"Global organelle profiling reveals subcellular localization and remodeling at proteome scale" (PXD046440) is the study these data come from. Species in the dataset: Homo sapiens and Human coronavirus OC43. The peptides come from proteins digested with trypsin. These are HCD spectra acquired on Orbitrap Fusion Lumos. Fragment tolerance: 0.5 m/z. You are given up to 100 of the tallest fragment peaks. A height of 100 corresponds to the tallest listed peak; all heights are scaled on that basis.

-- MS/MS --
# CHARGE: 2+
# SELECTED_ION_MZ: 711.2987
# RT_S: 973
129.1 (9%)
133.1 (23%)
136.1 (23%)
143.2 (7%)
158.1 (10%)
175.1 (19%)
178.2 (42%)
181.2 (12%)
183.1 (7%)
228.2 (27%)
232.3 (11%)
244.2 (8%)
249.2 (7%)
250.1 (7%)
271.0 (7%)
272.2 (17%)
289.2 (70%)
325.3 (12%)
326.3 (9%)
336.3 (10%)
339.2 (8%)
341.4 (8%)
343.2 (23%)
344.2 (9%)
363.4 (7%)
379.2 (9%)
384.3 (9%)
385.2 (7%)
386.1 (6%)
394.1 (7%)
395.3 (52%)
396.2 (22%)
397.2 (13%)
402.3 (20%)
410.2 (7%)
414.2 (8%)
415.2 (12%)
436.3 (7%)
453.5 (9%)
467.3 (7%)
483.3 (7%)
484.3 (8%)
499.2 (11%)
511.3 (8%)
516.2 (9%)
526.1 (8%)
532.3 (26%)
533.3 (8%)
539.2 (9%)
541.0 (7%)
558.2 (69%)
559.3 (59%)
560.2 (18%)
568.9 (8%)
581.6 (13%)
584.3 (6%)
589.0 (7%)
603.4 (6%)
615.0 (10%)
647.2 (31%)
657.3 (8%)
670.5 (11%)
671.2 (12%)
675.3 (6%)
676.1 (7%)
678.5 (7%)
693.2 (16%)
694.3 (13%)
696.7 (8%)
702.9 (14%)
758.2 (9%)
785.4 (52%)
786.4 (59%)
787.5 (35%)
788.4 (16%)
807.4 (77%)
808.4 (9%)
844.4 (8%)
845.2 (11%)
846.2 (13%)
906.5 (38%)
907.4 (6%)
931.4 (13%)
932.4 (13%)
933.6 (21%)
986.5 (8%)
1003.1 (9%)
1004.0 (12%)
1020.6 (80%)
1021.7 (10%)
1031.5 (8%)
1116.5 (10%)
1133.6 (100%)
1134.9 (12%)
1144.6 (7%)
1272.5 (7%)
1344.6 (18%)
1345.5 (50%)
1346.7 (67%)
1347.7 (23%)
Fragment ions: 175.1 is y1 +R; 532.3 is y4 +NEN; 647.2 is y5 +D; 807.4 is y6 +C[Carbamidomethyl]; 906.5 is y7 +V; 1020.6 is y8 +N; 1133.6 is y9 +L; 402.3 is b3 +C[Carbamidomethyl]QL; 516.2 is b4 +N; 271.0 is b2-H2O; 384.3 is b3-H2O; 499.2 is b4-NH3; 986.5 is b8-H2O; 1116.5 is b9-NH3; 133.1 is a1; 272.2 is b2-NH3 or y2-NH3; 289.2 is y2 or b2; 533.3 is y4 13C; 808.4 is y6 13C; 907.4 is y7 13C; 1021.7 is y8 13C
Peptide call: C[Carbamidomethyl]QLNVC[Carbamidomethyl]DNENR
Match confidence: very high
Mods: carbamidomethylation on C1 and carbamidomethylation on C6
Chemical formula: C53H88N20O22S2
Calculated monoisotopic mass: 1420.5823 Da
Precursor mass error: +0.4 ppm
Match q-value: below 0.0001
Protein's organism: Homo sapiens
Stretches of unproven order: C1-Q2, N8-N10